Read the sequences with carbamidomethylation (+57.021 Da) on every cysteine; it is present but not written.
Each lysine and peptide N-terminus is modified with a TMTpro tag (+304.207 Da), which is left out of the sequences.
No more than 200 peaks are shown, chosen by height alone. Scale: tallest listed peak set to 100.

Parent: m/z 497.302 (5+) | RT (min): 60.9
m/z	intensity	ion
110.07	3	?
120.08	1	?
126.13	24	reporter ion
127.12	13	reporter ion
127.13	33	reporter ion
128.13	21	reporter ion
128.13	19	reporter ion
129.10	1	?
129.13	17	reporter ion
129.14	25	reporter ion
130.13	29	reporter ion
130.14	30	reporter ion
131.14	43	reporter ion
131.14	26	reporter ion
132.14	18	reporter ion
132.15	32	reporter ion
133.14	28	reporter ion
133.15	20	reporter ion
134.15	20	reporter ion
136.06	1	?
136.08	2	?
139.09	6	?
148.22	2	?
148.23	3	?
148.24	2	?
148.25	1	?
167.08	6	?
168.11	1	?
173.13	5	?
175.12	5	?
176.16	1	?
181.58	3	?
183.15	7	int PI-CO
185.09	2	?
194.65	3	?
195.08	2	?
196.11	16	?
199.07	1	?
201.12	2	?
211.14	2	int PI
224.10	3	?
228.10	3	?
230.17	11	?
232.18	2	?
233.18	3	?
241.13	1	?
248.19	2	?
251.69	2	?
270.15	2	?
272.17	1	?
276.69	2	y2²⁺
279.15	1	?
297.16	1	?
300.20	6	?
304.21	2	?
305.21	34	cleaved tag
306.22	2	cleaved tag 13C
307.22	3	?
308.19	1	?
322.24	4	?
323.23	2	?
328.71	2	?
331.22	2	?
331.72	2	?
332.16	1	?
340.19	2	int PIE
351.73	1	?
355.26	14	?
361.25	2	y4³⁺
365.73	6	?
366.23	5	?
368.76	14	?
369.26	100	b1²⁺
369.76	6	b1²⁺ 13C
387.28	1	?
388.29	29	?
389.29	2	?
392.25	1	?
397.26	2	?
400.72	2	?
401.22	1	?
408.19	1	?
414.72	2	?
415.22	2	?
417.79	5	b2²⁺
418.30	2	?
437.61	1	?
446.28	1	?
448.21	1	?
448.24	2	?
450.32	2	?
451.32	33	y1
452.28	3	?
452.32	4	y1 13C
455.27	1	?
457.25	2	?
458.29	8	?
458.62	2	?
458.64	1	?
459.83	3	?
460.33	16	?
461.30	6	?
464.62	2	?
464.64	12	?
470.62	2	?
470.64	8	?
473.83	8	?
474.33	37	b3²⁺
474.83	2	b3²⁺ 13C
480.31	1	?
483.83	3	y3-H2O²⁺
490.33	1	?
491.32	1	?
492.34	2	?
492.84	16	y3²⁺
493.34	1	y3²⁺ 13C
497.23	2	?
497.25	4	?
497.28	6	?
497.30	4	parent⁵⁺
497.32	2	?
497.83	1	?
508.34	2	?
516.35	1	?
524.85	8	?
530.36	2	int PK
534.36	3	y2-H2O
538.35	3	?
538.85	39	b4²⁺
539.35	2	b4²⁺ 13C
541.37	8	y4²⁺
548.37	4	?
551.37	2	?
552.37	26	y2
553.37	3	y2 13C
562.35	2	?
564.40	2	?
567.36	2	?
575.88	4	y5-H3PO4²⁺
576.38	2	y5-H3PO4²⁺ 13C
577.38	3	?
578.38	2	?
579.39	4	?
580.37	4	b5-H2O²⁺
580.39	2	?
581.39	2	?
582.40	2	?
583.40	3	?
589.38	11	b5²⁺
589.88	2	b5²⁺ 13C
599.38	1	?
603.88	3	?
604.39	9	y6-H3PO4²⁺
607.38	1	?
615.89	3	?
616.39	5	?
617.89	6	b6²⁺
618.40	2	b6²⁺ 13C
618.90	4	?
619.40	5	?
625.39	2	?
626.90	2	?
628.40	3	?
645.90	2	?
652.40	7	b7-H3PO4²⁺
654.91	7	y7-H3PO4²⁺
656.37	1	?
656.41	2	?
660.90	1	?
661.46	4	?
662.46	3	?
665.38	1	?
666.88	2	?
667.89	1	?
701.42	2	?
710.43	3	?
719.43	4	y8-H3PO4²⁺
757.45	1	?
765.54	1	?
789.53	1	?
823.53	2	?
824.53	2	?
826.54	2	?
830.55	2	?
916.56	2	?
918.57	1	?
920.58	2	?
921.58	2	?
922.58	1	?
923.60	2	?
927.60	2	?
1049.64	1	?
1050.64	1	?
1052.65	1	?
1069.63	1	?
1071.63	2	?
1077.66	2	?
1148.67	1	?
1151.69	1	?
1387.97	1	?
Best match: KPIETGS[Phospho]PKTK (prob. 0.99)
PTMs: phosphorylation on S7
Formula: C84[13C]28H193N18[15N]8O32P
Monoisotopic mass: 2481.4714 Da
Explained intensity: 64%
Cleavages seen: 10 of 10
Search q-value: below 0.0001
Protein's organism: Homo sapiens

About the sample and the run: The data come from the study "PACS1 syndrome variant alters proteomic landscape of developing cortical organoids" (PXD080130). Organism(s): Homo sapiens. Enzyme used for proteolysis: trypsin. Instrument: Orbitrap Fusion Lumos, HCD.